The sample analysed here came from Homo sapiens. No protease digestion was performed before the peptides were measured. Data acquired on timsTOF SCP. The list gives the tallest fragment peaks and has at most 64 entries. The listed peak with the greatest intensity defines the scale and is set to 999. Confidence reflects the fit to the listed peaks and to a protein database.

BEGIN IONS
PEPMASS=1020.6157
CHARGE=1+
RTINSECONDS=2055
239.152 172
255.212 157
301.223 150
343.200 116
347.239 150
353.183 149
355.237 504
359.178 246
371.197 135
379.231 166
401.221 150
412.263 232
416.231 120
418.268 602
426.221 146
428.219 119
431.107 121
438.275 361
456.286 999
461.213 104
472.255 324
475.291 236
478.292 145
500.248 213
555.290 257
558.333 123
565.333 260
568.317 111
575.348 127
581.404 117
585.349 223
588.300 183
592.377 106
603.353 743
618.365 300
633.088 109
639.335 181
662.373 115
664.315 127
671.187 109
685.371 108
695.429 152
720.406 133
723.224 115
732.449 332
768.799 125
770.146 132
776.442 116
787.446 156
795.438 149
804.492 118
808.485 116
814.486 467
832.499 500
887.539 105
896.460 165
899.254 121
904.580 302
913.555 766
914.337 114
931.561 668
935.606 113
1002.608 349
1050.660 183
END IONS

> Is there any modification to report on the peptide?
No, none to report.

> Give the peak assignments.
456.286 b4
913.555 b8-H2O
603.353 b5
931.561 b8
418.268 y4
355.237 b3
832.499 b7
814.486 b7-H2O
438.275 b4-H2O
1002.608 prec-H2O
565.333 y5
585.349 b5-H2O
804.492 a7
343.200 internal LQT
776.442 y7-H2O

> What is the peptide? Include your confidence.
1. ILQTFKTVA - almost certain

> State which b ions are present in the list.
b3, b4, b5, b7 and b8.

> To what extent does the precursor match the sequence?
m/z (calc) = 1020.6088; error = +6.8 ppm.